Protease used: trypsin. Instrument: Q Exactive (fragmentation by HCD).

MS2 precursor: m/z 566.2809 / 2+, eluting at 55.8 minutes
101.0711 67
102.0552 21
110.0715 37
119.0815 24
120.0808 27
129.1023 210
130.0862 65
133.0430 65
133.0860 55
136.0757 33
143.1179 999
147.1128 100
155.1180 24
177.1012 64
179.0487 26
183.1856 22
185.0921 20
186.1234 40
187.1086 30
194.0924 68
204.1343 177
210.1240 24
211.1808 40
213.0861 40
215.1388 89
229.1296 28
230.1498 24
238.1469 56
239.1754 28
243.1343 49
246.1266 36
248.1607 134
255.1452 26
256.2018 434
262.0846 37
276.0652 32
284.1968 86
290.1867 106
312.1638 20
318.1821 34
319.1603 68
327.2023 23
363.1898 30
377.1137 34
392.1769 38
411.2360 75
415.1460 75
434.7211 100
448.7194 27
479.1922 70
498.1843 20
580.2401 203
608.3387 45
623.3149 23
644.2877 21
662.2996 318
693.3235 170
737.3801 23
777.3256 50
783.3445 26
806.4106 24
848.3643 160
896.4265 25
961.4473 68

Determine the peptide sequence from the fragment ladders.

From precursor m/z 566.2809 and charge 2+, the neutral mass comes to 1130.547 Da.

With water plus a proton (19.018) as the starting point, the y ladder from the C-terminus reads:
y1 147.1128: +128.0950 = K
y2 248.1607: +101.0479 = T
y3 363.1898: +115.0291 = D
y(n) 662.2996: +299.1098 = a gap that this step does not resolve
y(n) 777.3256: +115.0260 = D
y(n) 848.3643: +71.0387 = A
y(n) 961.4473: +113.0830 = L/I
Remaining mass between the last y ion and MH+: 170.11 = L/I with the terminal +57.02

The steps fix (+57.02)-LLAD<299.1098>DTK, where a mass stands for residues that they leave open. Read L as L or I.

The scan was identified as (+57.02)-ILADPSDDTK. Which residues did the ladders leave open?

PSD weighs 299.112, for the gap of 299.1098.
Its calculated mass is 1130.546 Da, and the precursor gives 1130.547.

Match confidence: strong, 90%
Explained peaks: 147.1128: y1, 248.1607: y2, 363.1898: y3, 662.2996: y6, 777.3256: y7, 848.3643: y8, 961.4473: y9, 284.1968: b2, 129.1023: y1-18, 130.0862: y1-17, 230.1498: y2-18, 644.2877: y6-18, 143.1179: a1, 256.2018: a2, 185.0921: int. PS, 213.0861: int. DP, 415.1460: int. DPSD